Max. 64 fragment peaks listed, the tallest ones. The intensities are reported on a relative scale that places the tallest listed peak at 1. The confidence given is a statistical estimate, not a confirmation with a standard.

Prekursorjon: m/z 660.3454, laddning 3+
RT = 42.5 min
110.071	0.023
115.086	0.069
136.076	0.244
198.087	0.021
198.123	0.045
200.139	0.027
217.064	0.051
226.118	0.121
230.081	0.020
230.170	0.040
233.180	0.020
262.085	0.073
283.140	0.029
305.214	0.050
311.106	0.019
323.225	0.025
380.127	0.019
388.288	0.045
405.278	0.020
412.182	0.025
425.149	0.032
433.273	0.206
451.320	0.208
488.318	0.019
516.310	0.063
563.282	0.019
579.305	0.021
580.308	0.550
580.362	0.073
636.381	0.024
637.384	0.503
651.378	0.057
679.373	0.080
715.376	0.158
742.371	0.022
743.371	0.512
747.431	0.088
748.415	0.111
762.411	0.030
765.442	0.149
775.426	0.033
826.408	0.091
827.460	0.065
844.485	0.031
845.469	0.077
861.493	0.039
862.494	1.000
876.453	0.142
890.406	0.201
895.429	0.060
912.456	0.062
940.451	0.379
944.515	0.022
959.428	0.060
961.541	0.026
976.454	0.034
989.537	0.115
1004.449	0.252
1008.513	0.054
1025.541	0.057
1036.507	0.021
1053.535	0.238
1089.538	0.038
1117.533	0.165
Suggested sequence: (+304.21)-QM(+15.99)YM(+15.99)NLPQGEK(+304.21) 99%
PTMs: a TMTpro tag on the N-terminus, oxidation on M2, oxidation on M4 and a TMTpro tag on K11; Mass error: -0.3 ppm; Share of listed intensity explained: 82%; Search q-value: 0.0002; Order taken from the database: none
Assigned peaks:
451.320: y1
580.362: y2
637.384: y3
765.442: y4
862.494: y5
433.273: b1
580.308: b2
743.371: b3
890.406: b4
1004.449: b5
1117.533: b6
747.431: y4-H2O
748.415: y4-NH3
844.485: y5-H2O
845.469: y5-NH3
516.310: b2-CH4SO
563.282: b2-NH3
679.373: b3-CH4SO
826.408: b4-CH4SO
940.451: b5-CH4SO
1053.535: b6-CH4SO
405.278: a1
715.376: a3
976.454: a5
1089.538: a6
198.123: PQ-CO internal
226.118: PQ internal
262.085: M(+15.99)N internal
283.140: PQG internal
311.106: M(+15.99)Y internal
412.182: PQGE internal
425.149: YM(+15.99)N internal
136.076: immonium Y
305.214: tag ion

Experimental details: The biological material was derived from Rattus norvegicus. The sample: material: hippocampus; time: young adult (8 weeks old at start); tmt mix: ethanol gavage and water gavage rats; fraction: 24. Protease used: trypsin. Acquisition instrument: Q Exactive HF.